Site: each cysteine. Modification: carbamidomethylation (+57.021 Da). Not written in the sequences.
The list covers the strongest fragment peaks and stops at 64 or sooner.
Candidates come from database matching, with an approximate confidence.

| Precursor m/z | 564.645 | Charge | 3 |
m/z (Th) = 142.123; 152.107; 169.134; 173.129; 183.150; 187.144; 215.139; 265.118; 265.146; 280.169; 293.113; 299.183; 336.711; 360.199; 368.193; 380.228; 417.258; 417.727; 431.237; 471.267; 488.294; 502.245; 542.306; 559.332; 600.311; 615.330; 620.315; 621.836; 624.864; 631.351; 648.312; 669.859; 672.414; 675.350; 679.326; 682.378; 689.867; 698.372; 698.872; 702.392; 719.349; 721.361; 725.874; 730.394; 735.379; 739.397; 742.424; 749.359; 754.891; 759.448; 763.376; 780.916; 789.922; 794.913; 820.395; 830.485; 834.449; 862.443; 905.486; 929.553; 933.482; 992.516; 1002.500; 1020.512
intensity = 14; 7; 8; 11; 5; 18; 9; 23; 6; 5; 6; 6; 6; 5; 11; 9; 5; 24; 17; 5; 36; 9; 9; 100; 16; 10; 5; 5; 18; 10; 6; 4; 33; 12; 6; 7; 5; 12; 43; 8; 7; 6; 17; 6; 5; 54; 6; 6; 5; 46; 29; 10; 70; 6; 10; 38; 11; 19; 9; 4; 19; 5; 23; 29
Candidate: LTNDRYVASLAARNK - confident, 99%
Formula: C72H122N24O23 | Calculated monoisotopic mass: 1690.9115 Da | Explained intensity: 68% | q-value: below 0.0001 | Source protein: Interleukin-6 receptor subunit beta (Il6st, Q00560) | Residues whose order the peaks leave open: R13-K15
Fragment matches: 559.332: y5, 789.922: y14 2+, 739.397: y13 2+, 759.448: y7, 830.485: y8, 488.294: y4, 672.414: y6, 1020.512: b9, 763.376: b6, 1002.500: b9-H2O, 933.482: b8, 862.443: b7, 624.864: y11 2+, 187.144: a2, 600.311: b5, 834.449: a7, 780.916: y14-H2O 2+, 905.486: a8, 380.228: y7 2+, 542.306: y5-NH3, 215.139: b2, 502.245: b9-NH3 2+, 682.378: y12 2+, 336.711: y6 2+, 742.424: y7-NH3, 730.394: y13-H2O 2+, 299.183: int AAR, 417.258: y3, 280.169: y5 2+, 735.379: a6, 992.516: a9, 471.267: y4-NH3, 929.553: y9

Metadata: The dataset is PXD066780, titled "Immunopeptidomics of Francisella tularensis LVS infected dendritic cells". The experiment did not involve protease digestion of the sample. Note that the instrument was Q Exactive.